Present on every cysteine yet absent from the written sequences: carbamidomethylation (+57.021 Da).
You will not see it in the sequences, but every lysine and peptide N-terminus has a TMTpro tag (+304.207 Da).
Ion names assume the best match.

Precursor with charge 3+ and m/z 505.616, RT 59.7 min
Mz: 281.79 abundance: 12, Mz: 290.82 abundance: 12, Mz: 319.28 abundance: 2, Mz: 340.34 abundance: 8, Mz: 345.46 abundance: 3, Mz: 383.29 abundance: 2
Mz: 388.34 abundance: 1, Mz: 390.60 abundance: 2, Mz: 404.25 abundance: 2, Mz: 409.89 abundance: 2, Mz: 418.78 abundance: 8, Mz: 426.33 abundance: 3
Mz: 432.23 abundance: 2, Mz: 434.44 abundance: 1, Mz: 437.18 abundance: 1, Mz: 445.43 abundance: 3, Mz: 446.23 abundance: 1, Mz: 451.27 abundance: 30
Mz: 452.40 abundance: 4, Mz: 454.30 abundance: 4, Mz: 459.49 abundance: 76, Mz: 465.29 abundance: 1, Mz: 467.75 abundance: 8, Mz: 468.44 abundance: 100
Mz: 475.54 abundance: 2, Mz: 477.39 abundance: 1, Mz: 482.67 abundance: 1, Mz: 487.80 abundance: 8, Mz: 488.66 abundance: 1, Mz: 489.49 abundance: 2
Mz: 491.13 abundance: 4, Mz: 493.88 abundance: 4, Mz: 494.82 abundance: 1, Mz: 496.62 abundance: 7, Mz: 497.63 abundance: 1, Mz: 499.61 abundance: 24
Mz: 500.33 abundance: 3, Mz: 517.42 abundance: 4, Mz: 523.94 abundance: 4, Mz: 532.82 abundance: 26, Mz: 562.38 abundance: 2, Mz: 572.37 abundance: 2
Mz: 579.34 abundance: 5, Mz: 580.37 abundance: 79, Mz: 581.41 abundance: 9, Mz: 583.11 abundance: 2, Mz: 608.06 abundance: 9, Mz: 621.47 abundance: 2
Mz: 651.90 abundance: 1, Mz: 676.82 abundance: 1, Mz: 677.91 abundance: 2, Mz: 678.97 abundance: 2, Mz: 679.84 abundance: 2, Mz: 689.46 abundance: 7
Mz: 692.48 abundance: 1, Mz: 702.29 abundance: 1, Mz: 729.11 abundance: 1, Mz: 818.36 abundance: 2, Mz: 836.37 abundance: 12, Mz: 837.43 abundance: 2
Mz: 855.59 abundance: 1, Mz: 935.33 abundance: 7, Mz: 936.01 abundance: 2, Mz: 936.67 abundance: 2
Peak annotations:
290.82	y2 2+
340.34	y3 2+
418.78	b4 2+
451.27	y1
452.40	y1 isotope
459.49	b5-H2O 2+
468.44	b5 2+
491.13	b1
499.61	precursor-H2O 3+
532.82	b6 2+
580.37	y2
581.41	y2 isotope
836.37	b4
837.43	b4 isotope
935.33	b5
Interpretation: WEDTVEK, 0.95
Modified residues: only the fixed ones; Chemical formula: C56[13C]14H109N11[15N]4O21; Calculated monoisotopic mass: 1513.8274 Da; Protein's organism: Homo sapiens; Residues the ladder does not order: E2-T4

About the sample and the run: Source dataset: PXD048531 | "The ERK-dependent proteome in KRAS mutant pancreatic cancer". Organism(s): Homo sapiens. Sample conditions: material: cultured cells; health: pancreatic ductal adenocarcinoma (KRAS mutant); extract: total peptides (global proteome); multiplexed conditions: SCH772984 1 uM vs vehicle (DMSO), 1 h and 24 h; fraction: 15. The protease here was trypsin. Instrument: Orbitrap Fusion Lumos, CID. The fragment scans are low resolution (about ±0.5 m/z).